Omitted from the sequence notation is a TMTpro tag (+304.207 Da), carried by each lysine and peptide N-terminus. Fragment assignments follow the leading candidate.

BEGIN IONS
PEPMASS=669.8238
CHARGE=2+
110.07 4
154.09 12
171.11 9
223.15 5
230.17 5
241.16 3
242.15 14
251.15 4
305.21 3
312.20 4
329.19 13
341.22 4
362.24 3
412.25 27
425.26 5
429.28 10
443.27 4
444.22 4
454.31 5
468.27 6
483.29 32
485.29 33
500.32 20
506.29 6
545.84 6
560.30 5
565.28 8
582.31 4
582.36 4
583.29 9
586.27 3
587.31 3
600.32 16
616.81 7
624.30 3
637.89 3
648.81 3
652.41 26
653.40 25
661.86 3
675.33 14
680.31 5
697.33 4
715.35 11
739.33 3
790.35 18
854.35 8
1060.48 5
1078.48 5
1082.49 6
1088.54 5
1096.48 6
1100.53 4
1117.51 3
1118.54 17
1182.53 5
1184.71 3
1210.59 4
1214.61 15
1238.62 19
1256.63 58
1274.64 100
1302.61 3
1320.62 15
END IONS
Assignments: intact tag = 305.21, y3 = 329.19, b1 = 362.24, y4-NH3 = 468.27, y4 = 485.29, b3-CH4SO = 560.30, y5-H2O = 582.31, y5-NH3 = 583.29, y5 = 600.32, b3 = 624.30, b4-CH4SO = 675.33, y6-H2O = 697.33, y6 = 715.35, b4 = 739.33, b5-CH4SO = 790.35, b5 = 854.35, b8-CH4SO = 1100.53
Proposed sequence: GM[Oxidation]DDDRGPR
Estimated confidence: 99%
Modifications: oxidation on M2; Calculated monoisotopic mass: 1337.6319 Da; Error: +0.9 ppm; Explained intensity: 23%; Cleavages seen: 5 of 8; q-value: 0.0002; Source protein: Eukaryotic translation initiation factor 3 subunit A (Eif3a, P23116); Organism: Mus musculus; Precursor neutral mass: 1337.633 Da

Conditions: Sample organism: Mus musculus. Recorded for this sample: strain: C57BL/6J; genotype: wild type; mixed in run: ages 6, 15, 24 and 30 months. Proteolysis: trypsin. These spectra were measured on Orbitrap Fusion Lumos.